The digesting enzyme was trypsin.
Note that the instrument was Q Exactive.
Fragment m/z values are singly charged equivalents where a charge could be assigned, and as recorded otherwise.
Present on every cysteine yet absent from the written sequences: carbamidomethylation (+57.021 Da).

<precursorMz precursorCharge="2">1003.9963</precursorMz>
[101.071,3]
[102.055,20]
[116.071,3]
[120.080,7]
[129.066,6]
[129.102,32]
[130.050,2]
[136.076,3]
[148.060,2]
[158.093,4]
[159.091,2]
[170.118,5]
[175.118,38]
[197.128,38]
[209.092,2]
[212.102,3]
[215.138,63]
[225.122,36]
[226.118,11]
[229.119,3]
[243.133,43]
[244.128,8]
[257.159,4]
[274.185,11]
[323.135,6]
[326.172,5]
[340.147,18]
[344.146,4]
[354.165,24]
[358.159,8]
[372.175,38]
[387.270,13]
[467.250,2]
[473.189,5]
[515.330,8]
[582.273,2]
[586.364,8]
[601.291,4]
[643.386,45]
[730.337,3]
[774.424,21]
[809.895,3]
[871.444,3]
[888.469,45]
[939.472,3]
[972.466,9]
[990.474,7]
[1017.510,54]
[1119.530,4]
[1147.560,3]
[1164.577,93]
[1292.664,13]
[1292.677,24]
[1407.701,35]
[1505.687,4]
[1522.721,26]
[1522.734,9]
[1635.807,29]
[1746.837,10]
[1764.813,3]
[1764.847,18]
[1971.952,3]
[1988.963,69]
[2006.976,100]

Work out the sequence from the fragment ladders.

Precursor m/z 1003.9963 at 2+ works out to 2005.978 Da neutral mass.

y fragments, read from the C-terminus, starting with one water and one proton (19.018):
y1 175.118: +156.100 = R
y2 274.185: +99.067 = V
y3 387.270: +113.085 = L/I
y4 515.330: +128.060 = Q
y5 586.364: +71.034 = A
y6 643.386: +57.022 = G
y7 774.424: +131.038 = M
y8 888.469: +114.045 = N
y9 1017.510: +129.041 = E
y10 1164.577: +147.067 = F
y11 1292.677: +128.100 = K
y12 1407.701: +115.024 = D
y13 1522.734: +115.033 = D
y14 1635.807: +113.073 = L/I
y15 1764.847: +129.040 = E
From the last y ion to the intact peptide (MH+): 242.14 = a mass that would fit E + L/I, or K + N

The b series goes from the N-terminus, and its starting value is a proton (1.007):
b2 243.133: +242.126 = a mass that would fit E + L/I, or K + N
b3 372.175: +129.042 = E
b 990.474: +618.299 = an open gap

Together the steps give <242.126>ELDDKFENMGAQLVR, with each open stretch written as its mass. L = Leu or Ile.

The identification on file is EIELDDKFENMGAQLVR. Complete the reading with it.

Gap 242.126 -> EI (242.127)
The peptide's calculated mass is 2005.978 Da.

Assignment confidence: confident
Interpreted peaks:
| m/z | ion |
|---|---|
| 101.07 | immonium Q |
| 102.06 | a1 |
| 120.08 | immonium F |
| 129.07 | int GA |
| 158.09 | y1-NH3 |
| 175.12 | y1 |
| 215.14 | a2 |
| 225.12 | b2-H2O |
| 229.12 | int LD |
| 243.13 | b2 |
| 244.13 | int DK |
| 257.16 | y2-NH3 |
| 274.19 | y2 |
| 340.15 | int ELD-H2O |
| 344.15 | int LDD |
| 354.17 | b3-H2O |
| 358.16 | int ELD |
| 372.18 | b3 |
| 387.27 | y3 |
| 467.25 | b4-H2O |
| 473.19 | int ELDD |
| 515.33 | y4 |
| 582.27 | b5-H2O |
| 586.36 | y5 |
| 643.39 | y6 |
| 774.42 | y7 |
| 809.90 | y14-NH3^2+ |
| 871.44 | y8-NH3 |
| 888.47 | y8 |
| 939.47 | y16^2+ |
| 972.47 | b8-H2O |
| 990.47 | b8 |
| 1017.51 | y9 |
| 1147.56 | y10-NH3 |
| 1164.58 | y10 |
| 1292.68 | y11 |
| 1407.70 | y12 |
| 1505.69 | y13-NH3 |
| 1522.73 | y13 |
| 1635.81 | y14 |
| 1746.84 | y15-H2O |
| 1764.85 | y15 |
| 2006.98 | precursor |